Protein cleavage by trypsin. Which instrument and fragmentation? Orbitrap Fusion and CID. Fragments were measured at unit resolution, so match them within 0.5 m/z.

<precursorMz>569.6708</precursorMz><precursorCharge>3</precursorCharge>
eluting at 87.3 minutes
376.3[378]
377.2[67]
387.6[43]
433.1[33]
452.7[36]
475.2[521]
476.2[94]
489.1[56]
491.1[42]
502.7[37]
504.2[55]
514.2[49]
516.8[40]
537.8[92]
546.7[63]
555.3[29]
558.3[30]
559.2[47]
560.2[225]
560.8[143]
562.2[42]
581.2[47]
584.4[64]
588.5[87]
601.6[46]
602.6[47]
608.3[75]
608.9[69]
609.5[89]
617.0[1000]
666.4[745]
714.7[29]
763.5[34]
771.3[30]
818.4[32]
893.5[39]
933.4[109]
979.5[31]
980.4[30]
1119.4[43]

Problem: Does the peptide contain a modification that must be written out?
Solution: Yes, namely a TMT 6/10/11-plex tag on the N-terminus and a TMT 6/10/11-plex tag on K10.

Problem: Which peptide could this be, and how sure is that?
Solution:
1) [TMT6plex]-FEQALDWLVK[TMT6plex]: 0.99

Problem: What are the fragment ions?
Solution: 376.3 -> y1 | 475.2 -> y2 | 588.5 -> y3 | 537.8 -> y7²⁺ | 601.6 -> y8²⁺ | 818.4 -> b5 | 933.4 -> b6 | 1119.4 -> b7 | 560.2 -> b7²⁺ | 617.0 -> b8²⁺ | 666.4 -> b9²⁺ or y9²⁺ | 476.2 -> y2 isotope

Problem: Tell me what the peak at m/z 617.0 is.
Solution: Peak at m/z 617.0, assigned b8²⁺: the first 8 residues (FEQALDWL), charge 2+.